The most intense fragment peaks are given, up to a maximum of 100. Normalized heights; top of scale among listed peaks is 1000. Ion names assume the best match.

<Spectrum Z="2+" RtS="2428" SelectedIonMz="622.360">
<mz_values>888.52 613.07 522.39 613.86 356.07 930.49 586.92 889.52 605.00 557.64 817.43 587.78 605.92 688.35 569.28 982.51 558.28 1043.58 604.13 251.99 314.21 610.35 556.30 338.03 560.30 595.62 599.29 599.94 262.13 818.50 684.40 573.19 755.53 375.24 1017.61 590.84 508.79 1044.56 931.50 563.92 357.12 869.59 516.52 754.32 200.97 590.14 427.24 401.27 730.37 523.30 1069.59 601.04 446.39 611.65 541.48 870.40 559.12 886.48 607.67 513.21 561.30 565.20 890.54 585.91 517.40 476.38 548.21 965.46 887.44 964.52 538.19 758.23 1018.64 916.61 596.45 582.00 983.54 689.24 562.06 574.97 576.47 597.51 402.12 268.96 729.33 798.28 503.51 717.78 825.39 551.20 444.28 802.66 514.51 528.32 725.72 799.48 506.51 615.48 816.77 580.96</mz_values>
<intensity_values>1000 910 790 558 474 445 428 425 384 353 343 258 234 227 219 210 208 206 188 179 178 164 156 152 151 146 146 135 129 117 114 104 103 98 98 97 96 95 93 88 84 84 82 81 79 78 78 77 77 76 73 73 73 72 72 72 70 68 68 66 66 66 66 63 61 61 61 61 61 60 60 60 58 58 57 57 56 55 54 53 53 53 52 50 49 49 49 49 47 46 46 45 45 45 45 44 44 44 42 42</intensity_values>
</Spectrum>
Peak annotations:
262.13	y2
375.24	y3
446.39	y4
560.30	y5
688.35	y6
817.43	y7
930.49	y8
1043.58	y9
522.39	y9++
314.21	b3
427.24	b4
556.30	b5
684.40	b6
869.59	b8
982.51	b9
1069.59	b10
964.52	b9-H2O
965.46	b9-NH3
528.32	a5
613.07	parent-H2O++
561.30	y5 13C
689.24	y6 13C
818.50	y7 13C
931.50	y8 13C
983.54	b9 13C
1044.56	y9 13C
Call: TVILEQNAISR [fairly high, 90%]
PTMs: none
Explained intensity: 35%
Bond coverage: 9 of 10
Precursor neutral mass: 1242.705 Da

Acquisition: Protease for the digest: trypsin. Spectra were acquired by CID fragmentation. Expect fragment mass errors of up to 0.5 m/z.